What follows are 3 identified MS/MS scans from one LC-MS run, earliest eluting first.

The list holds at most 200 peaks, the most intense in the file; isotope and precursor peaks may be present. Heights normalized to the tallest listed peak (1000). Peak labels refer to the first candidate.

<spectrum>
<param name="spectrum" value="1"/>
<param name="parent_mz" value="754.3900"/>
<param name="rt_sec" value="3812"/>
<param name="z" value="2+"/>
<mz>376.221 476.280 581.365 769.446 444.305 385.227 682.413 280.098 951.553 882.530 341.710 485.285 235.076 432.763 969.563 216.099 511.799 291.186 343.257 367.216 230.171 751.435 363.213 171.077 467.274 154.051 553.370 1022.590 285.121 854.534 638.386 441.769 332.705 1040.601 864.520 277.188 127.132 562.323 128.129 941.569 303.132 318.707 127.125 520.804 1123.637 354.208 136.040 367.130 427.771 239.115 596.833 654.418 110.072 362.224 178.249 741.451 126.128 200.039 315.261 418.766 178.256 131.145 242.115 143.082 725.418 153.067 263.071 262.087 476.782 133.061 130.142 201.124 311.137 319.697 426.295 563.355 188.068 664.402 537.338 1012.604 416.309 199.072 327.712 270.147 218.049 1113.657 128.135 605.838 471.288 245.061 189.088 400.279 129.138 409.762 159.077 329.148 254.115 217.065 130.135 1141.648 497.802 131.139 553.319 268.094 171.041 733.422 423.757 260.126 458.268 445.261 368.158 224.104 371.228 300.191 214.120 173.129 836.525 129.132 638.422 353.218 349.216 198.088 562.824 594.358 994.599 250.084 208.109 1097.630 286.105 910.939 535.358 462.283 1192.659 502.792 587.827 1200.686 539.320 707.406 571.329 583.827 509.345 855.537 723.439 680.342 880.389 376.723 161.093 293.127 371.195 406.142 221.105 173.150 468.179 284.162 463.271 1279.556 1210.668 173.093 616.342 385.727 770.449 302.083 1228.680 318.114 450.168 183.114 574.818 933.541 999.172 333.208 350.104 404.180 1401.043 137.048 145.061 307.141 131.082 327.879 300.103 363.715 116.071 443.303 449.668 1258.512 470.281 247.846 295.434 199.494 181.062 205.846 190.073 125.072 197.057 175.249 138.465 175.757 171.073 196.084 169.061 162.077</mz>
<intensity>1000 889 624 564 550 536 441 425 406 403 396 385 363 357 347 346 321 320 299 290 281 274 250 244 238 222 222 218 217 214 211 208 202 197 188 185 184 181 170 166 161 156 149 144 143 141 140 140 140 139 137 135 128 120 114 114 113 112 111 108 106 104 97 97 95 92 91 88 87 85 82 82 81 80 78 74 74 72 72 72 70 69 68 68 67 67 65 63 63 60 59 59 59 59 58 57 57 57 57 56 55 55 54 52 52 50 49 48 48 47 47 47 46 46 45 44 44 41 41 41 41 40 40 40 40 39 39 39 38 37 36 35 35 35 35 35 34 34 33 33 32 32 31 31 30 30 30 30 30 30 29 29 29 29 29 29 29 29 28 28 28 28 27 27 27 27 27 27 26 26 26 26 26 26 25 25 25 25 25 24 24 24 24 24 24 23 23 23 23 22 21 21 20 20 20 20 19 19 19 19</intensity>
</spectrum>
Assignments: 110.072: imm. H | 126.128: reporter ion | 127.125: reporter ion | 127.132: reporter ion | 128.129: reporter ion | 128.135: reporter ion | 129.132: reporter ion | 129.138: reporter ion | 130.135: reporter ion | 130.142: reporter ion | 131.082: int(SA-CO) | 131.139: reporter ion | 131.145: reporter ion | 133.061: y1 | 159.077: int(SA) | 161.093: int(TS-CO) | 171.077: int(TS-H2O) | 173.093: int(AT) | 173.129: int(SL-CO) | 183.114: int(SL-H2O) | 189.088: int(TS) | 201.124: int(SL) | 216.099: y2-CH4SO | 217.065: int(SM[Oxidation]-H2O) | 221.105: int(TH-H2O) | 230.171: cleaved tag | 235.076: int(SM[Oxidation]) | 239.115: int(TH) | 242.115: int(SAT-H2O) | 260.126: int(SAT) | 262.087: y2-H2O | 263.071: y2-NH3 | 280.098: y2 | 303.132: y3-CH4SO | 315.261: a1 | 343.257: b1 | 350.104: y3-NH3 | 367.130: y3 | 404.180: y4-CH4SO | 416.309: a2 | 426.295: b2-H2O | 432.763: b6-H2O^2+ | 441.769: b6^2+ | 444.305: b2 | 450.168: y4-H2O | 468.179: y4 | 476.280: b7-H2O^2+ | 476.782: b7-H2O^2+ isotope | 485.285: b7^2+ | 511.799: b8-H2O^2+ | 520.804: b8^2+ | 553.370: a3 | 562.323: b9-H2O^2+ | 562.824: b9-H2O^2+ isotope | 563.355: b3-H2O | 571.329: b9^2+ | 581.365: b3 | 605.838: b10-H2O^2+ | 654.418: a4 | 664.402: b4-H2O | 682.413: b4 | 741.451: a5 | 751.435: b5-H2O | 769.446: b5 | 770.449: b5 isotope | 854.534: a6 | 855.537: a6 isotope | 864.520: b6-H2O | 882.530: b6 | 941.569: a7 | 951.553: b7-H2O | 969.563: b7 | 1012.604: a8 | 1022.590: b8-H2O | 1040.601: b8 | 1113.657: a9 | 1123.637: b9-H2O | 1141.648: b9 | 1200.686: a10 | 1210.668: b10-H2O | 1228.680: b10
Proposed sequence: [TMT6plex]-LTHTSLSATSM[Oxidation]N, probability 0.99
Bond coverage: 11 of 11; Protein: Uncharacterized protein (Dhaf_0623, B8FV43); Species: Desulfitobacterium hafniense; Residues whose order the peaks leave open: none

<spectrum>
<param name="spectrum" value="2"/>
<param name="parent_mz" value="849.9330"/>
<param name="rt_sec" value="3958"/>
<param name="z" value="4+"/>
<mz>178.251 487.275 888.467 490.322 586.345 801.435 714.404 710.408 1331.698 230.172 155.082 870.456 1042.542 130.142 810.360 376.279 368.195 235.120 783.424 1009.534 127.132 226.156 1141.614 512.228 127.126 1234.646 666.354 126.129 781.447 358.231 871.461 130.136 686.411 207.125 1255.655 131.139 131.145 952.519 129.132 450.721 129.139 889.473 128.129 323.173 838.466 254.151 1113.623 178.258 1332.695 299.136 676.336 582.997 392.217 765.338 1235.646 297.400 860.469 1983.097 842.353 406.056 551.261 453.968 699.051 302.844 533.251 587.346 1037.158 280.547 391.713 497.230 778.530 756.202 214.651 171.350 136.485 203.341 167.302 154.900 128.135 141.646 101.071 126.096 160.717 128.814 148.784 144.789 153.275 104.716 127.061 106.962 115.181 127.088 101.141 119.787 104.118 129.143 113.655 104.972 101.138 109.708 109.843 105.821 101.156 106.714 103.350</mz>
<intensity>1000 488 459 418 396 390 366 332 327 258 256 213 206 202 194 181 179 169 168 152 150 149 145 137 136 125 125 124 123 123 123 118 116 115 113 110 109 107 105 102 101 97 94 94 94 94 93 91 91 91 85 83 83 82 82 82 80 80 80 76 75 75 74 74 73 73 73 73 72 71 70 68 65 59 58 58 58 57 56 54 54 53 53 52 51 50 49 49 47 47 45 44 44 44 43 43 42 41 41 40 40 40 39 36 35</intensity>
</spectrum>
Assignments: 101.071: imm. Q | 126.129: reporter ion | 127.088: int(PG-CO) | 127.126: reporter ion | 127.132: reporter ion | 128.129: reporter ion | 128.135: reporter ion | 129.132: reporter ion | 129.139: reporter ion | 129.143: reporter ion | 130.136: reporter ion | 130.142: reporter ion | 131.139: reporter ion | 131.145: reporter ion | 155.082: int(PG) | 207.125: int(PH-CO) | 230.172: cleaved tag | 235.120: int(PH) | 254.151: int(PGV) | 299.136: int(PGGS) | 323.173: int(PPQ) | 358.231: b1 | 368.195: int(PGVN) | 376.279: y1 | 487.275: b2 | 490.322: y2 | 512.228: int(PHYN) | 533.251: int(PGGSPH) | 551.261: int(PPQGNG) | 586.345: b3 | 587.346: b3 isotope | 666.354: y11^2+ | 686.411: a4 | 710.408: y4 | 714.404: b4 | 781.447: y5 | 783.424: b5-H2O | 801.435: b5 | 838.466: y6 | 860.469: a6 | 870.456: b6-H2O | 871.461: b6-H2O isotope | 888.467: b6 | 889.473: b6 isotope | 952.519: y7 | 1009.534: y8 | 1042.542: b8 | 1113.623: a9 | 1141.614: b9 | 1234.646: y10 | 1235.646: y10 isotope | 1255.655: b10 | 1331.698: y11 | 1332.695: y11 isotope
Proposed sequence: [TMT6plex]-QEVQSSPGVNPGGSPHYNPPQGNGAGYNK[TMT6plex] via the M+1 peak, probability 0.98
Bond coverage: 18 of 28; Protein: TPM domain-containing protein (Dhaf_3077, B8G039); Species: Desulfitobacterium hafniense; Residues whose order the peaks leave open: P7-G8, P11-N18, P20-Q21, G26-Y27

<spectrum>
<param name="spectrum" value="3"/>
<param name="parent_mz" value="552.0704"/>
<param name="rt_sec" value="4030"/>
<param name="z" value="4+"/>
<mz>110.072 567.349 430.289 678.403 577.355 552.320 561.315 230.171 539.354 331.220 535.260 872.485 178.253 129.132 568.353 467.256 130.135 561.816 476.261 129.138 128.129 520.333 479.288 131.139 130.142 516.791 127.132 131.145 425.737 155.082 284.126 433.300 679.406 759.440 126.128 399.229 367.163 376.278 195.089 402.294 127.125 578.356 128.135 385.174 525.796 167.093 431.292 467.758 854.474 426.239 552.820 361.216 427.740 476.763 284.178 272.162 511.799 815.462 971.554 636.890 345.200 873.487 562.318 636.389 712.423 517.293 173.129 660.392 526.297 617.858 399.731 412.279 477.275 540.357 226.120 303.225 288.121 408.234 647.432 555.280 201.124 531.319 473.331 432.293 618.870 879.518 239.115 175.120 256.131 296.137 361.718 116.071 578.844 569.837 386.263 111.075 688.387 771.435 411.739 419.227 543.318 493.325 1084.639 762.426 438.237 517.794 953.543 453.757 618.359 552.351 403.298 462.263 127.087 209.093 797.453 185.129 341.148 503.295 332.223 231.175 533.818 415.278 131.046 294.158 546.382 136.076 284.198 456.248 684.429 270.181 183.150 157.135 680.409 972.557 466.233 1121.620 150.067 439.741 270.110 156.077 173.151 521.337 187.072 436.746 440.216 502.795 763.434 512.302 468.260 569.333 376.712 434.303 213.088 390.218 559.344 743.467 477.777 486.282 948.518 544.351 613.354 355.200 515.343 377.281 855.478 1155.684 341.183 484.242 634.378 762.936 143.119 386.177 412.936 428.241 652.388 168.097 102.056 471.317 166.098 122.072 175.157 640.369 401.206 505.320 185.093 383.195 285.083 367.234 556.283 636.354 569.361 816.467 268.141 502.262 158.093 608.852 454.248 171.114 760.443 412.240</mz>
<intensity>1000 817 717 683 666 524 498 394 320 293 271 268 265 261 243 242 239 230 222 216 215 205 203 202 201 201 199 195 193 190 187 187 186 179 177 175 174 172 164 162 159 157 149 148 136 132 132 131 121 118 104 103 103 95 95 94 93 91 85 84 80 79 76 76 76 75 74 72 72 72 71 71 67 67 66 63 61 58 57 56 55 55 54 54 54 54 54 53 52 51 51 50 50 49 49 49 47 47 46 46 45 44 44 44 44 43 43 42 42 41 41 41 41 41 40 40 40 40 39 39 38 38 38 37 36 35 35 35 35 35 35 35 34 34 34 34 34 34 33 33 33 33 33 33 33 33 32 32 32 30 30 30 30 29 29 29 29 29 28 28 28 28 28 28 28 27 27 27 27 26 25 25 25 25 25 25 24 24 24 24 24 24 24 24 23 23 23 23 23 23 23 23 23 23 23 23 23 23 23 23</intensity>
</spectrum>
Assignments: 102.056: imm. E | 110.072: imm. H | 111.075: imm. H isotope | 126.128: reporter ion | 127.087: int(PG-CO) | 127.125: reporter ion | 127.132: reporter ion | 128.129: reporter ion | 128.135: reporter ion | 129.132: reporter ion | 129.138: reporter ion | 130.135: reporter ion | 130.142: reporter ion | 131.139: reporter ion | 131.145: reporter ion | 143.119: int(VA-CO) | 155.082: int(PG) | 157.135: int(AL-CO) | 167.093: int(GH-CO) | 168.097: int(GH-CO) isotope | 171.114: int(VA) | 173.129: int(TV-CO) | 185.129: int(AL) | 187.072: int(GE) | 195.089: int(GH) | 201.124: int(TV) | 230.171: cleaved tag | 231.175: cleaved tag isotope | 239.115: int(HT) | 270.110: int(GET-H2O) | 270.181: int(LVG) | 272.162: int(TVA) | 284.126: int(PGE) | 284.178: b3^2+ | 284.198: int(VAL) | 288.121: int(GET) | 294.158: int(VGH) | 296.137: int(GHT) | 303.225: a1 | 331.220: b1 | 332.223: b1 isotope | 361.216: b5^2+ | 361.718: b5^2+ isotope | 376.278: y1 | 377.281: y1 isotope | 385.174: int(PGET) | 386.177: int(PGET) isotope | 399.229: y6-H2O^2+ | 399.731: y6-H2O^2+ isotope | 401.206: int(ETVA) | 402.294: a2 | 403.298: a2 isotope | 408.234: y6^2+ | 412.279: b2-H2O | 425.737: b6^2+ | 426.239: b6^2+ isotope | 427.740: y7-H2O^2+ | 428.241: y7-H2O^2+ isotope | 430.289: b2 | 431.292: b2 isotope | 432.293: b2 2nd isotope | 433.300: y2 | 434.303: y2 isotope | 436.746: y7^2+ | 467.256: b7-H2O^2+ | 467.758: b7-H2O^2+ isotope | 468.260: b7-H2O^2+ 2nd isotope | 476.261: b7^2+ | 476.763: b7^2+ isotope | 477.275: y8-H2O^2+ | 477.777: y8-H2O^2+ isotope | 484.242: int(PGETV) | 486.282: y8^2+ | 516.791: b8-H2O^2+ | 517.293: b8-H2O^2+ isotope | 517.794: b8-H2O^2+ 2nd isotope | 520.333: y3 | 521.337: y3 isotope | 525.796: b8^2+ | 526.297: b8^2+ isotope | 533.818: y9-H2O^2+ | 539.354: a3 | 540.357: a3 isotope | 555.280: int(PGETVA) | 556.283: int(PGETVA) isotope | 559.344: y4-H2O | 561.315: b9^2+ | 561.816: b9^2+ isotope | 562.318: b9^2+ 2nd isotope | 567.349: b3 | 568.353: b3 isotope | 569.333: y10-H2O^2+ | 569.361: b3 2nd isotope | 577.355: y4 | 578.356: y4 isotope | 608.852: b10-H2O^2+ | 617.858: b10^2+ | 618.359: b10^2+ isotope | 618.870: y11-H2O^2+ | 660.392: y5-H2O | 678.403: y5 | 679.406: y5 isotope | 680.409: y5 2nd isotope | 762.426: y14-H2O^2+ | 771.435: y14^2+ | 797.453: y6-H2O | 815.462: y6 | 816.467: y6 isotope | 854.474: y7-H2O | 855.478: y7-H2O isotope | 872.485: y7 | 873.487: y7 isotope | 953.543: y8-H2O | 971.554: y8 | 972.557: y8 isotope | 1084.639: y9 | 1121.620: b9 | 1155.684: y10
Proposed sequence: [TMT6plex]-TVHPGETVALVGHTGSGK[TMT6plex], probability 0.99
Bond coverage: 17 of 17; Protein: ABC transporter related (Dhaf_2848, B8FXF2); Species: Desulfitobacterium hafniense; Residues whose order the peaks leave open: none

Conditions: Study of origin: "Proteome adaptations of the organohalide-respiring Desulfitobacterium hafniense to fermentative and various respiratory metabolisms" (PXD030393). This one is from Desulfitobacterium hafniense DCB-2. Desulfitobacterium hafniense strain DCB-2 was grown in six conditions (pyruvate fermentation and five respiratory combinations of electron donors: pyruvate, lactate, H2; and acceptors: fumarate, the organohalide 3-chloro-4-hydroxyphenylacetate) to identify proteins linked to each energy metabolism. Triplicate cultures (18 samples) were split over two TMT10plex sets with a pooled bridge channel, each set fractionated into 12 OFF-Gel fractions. Digestion: trypsin. For these measurements the instrument was Orbitrap Fusion Lumos and fragmentation was done by HCD.